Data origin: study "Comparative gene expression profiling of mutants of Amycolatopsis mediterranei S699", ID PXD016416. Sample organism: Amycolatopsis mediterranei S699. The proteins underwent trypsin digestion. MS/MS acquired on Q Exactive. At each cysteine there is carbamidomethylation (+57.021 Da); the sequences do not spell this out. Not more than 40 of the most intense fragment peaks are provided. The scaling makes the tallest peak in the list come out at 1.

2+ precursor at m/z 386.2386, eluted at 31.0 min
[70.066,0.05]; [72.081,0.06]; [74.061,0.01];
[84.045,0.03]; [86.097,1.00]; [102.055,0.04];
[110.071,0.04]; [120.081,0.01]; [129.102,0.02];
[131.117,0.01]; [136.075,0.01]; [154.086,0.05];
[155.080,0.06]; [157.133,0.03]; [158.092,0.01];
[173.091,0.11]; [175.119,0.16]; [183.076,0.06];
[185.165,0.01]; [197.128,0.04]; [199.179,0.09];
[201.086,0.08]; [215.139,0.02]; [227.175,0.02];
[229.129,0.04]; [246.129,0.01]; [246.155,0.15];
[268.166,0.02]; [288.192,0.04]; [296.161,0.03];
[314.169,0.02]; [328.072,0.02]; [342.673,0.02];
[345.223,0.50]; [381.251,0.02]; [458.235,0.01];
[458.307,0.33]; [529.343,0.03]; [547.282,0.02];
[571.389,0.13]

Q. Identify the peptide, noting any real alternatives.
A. EALIVAR (prob. 99%)

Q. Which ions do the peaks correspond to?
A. imm V 72.081, imm E-H2O 84.045, imm L/I 86.097, a1 102.055, y1-NH3 158.092, a2 173.091, y1 175.119, b2-H2O 183.076, LI-CO internal 199.179, b2 201.086, LI internal 227.175, y2-NH3 229.129, y2 246.155, b3-H2O 296.161, b3 314.169, y3 345.223, y4 458.307, y5 571.389

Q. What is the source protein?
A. Protein translocase subunit SecA (secA, A0A9R0UD92), residues 486 to 492.